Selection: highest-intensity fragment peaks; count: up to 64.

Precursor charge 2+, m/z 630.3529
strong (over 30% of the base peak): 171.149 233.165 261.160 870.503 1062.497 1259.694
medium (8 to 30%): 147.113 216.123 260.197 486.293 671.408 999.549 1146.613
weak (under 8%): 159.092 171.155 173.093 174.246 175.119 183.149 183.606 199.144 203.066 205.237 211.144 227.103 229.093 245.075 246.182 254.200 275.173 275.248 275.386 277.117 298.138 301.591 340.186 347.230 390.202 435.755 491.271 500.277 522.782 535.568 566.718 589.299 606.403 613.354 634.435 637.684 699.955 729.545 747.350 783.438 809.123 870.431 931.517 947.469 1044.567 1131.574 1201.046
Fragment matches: y1+ +K = 147.113; y2+ +L = 260.197; y4+ +PE = 486.293; y6+ +GK = 671.408; y8+ +AQ = 870.503; y8++ = 435.755; y9+ +E = 999.549; y9++ = 500.277; y10+ +F = 1146.613; b2+ +LF = 261.160; b3+ +E = 390.202; b5+ +AQ = 589.299; y9-H2O++ = 491.271; a2+ = 233.165; prec+ = 1259.694; int(PE) = 227.103; int(FE) = 277.117; int(PEL) = 340.186
Interpretation: LFEAQGKPELK (confidence 99%)
Mods: none | Elemental formula: C58H94N14O17 | Monoisotopic mass: 1258.6921 Da | Precursor mass error: -0.7 ppm | Backbone bonds with an ion: 7 of 10

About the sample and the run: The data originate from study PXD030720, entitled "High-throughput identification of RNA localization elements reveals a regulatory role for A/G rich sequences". In terms of species, the sample is from Mus musculus. The digesting enzyme was trypsin. The mass spectrometer used for acquisition was Q Exactive HF. Processing: isotope clusters collapsed and converted to charge 1; other peaks left as measured.